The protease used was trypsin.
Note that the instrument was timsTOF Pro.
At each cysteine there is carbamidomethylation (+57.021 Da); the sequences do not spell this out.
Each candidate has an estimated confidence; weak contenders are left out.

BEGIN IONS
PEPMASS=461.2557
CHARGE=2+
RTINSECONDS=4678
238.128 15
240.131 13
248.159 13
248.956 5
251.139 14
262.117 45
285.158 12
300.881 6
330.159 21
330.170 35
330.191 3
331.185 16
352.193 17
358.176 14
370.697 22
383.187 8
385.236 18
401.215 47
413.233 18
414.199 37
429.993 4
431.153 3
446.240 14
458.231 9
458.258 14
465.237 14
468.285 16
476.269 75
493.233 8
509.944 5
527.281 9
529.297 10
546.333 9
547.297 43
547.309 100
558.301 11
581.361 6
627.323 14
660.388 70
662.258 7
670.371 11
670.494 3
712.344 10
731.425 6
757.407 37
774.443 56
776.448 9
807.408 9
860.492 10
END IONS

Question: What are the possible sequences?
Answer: FNIADITK 99%

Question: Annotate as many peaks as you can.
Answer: y_2 = 248.159, y_4 = 476.269, y_5 = 547.309, y_6 = 660.388, y_7 = 774.443, b_2 = 262.117, b_4 = 446.240, y_4-H2O = 458.258, y_5-H2O = 529.297, y_7-NH3 = 757.407, b_3-NH3 = 358.176, int(NIAD) = 414.199

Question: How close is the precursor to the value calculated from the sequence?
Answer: The mass error is +0.1 ppm, as the calculated m/z is 461.2556.

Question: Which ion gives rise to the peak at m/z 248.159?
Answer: The signal at m/z 248.159 corresponds to y_2, namely the last 2 residues (TK), charge 1+.

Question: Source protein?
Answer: Iron complex outermembrane recepter protein (SAMN05444388_101451, A0A1M5GK54), residues 59 to 66 (other genes whose proteins hold it: 1).

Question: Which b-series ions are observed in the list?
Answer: b2 and b4.